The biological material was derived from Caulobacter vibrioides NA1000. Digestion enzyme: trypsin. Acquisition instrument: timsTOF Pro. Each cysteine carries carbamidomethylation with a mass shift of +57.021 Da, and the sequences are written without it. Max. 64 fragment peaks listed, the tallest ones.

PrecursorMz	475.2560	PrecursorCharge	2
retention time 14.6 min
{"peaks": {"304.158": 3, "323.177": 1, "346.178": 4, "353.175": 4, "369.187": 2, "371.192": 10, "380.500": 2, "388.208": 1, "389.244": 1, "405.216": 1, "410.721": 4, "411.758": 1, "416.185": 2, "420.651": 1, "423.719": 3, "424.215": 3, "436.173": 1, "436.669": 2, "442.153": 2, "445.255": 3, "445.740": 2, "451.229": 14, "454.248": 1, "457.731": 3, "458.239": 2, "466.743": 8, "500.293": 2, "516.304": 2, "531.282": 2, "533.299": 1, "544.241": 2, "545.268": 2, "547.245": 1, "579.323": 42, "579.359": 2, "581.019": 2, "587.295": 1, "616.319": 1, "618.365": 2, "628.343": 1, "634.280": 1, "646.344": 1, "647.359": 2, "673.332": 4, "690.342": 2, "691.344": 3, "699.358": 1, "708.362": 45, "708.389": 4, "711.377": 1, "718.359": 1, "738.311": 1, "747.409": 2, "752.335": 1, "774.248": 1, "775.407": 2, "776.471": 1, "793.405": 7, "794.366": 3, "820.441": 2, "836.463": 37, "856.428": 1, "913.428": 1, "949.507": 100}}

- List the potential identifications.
  [+42.0106]-AKEKFER
P(correct): 98%
Close rivals: none

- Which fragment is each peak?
  304.16  y2
451.23  y3
579.32  y4
708.36  y5
836.46  y6
371.19  b3
646.34  b5
775.41  b6
388.21  b6(2+)
691.34  y5-NH3
346.18  y5-NH3(2+)
353.18  b3-H2O
628.34  b5-H2O
466.74  p-NH3(2+)
949.51  p

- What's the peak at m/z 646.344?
  The signal at m/z 646.344 corresponds to b5, namely the first 5 residues (AKEKF), charge 1+.